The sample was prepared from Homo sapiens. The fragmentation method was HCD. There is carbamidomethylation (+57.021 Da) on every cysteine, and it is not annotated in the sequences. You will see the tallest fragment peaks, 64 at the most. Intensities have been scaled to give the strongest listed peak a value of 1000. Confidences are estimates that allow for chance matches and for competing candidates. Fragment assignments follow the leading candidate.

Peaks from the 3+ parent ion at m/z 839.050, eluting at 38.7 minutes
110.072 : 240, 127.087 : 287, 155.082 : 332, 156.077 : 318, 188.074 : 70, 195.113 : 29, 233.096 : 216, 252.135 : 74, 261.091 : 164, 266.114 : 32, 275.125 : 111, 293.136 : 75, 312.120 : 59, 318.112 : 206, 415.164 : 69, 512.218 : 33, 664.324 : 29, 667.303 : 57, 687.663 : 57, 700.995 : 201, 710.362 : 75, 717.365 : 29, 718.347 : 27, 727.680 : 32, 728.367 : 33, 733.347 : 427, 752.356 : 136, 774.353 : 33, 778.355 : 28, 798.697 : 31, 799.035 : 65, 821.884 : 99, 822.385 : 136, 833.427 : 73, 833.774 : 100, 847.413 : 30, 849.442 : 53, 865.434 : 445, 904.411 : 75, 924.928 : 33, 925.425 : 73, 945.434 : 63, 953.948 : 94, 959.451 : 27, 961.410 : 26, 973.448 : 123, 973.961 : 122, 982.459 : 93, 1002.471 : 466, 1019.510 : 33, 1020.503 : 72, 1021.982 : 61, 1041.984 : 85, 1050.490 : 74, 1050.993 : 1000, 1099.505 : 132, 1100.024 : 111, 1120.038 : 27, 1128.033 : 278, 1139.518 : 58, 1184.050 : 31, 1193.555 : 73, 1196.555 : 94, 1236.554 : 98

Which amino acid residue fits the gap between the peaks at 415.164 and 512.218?
That is a gap of 97.054, so it matches proline (P) (residue mass 97.053).

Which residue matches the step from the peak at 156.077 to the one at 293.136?
The spacing comes out at 137.059. That corresponds to histidine (H), residue mass 137.059.

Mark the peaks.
{"y(1)": 156.077, "y(2)": 293.136, "y(8)": 865.434, "y(11)": 1196.555, "y(14)++": 778.355, "y(15)++": 821.884, "y(17)++": 953.948, "y(19)++": 1050.993, "y(20)++": 1099.505, "y(20)+++": 733.347, "y(21)++": 1128.033, "y(21)+++": 752.356, "b(2)": 261.091, "b(3)": 318.112, "b(4)": 415.164, "b(5)": 512.218, "y(2)-H2O": 275.125, "y(8)-H2O": 847.413, "y(19)-H2O++": 1041.984, "a(2)": 233.096, "int(GP-CO)": 127.087, "int(GP)": 155.082, "int(PP)": 195.113, "int(GPP)": 252.135, "immonium H": 110.072, "y(15)++ M+1": 822.385}

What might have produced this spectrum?
MEGPPPTYSEVMGHHPGASFLHH
P(correct): 99%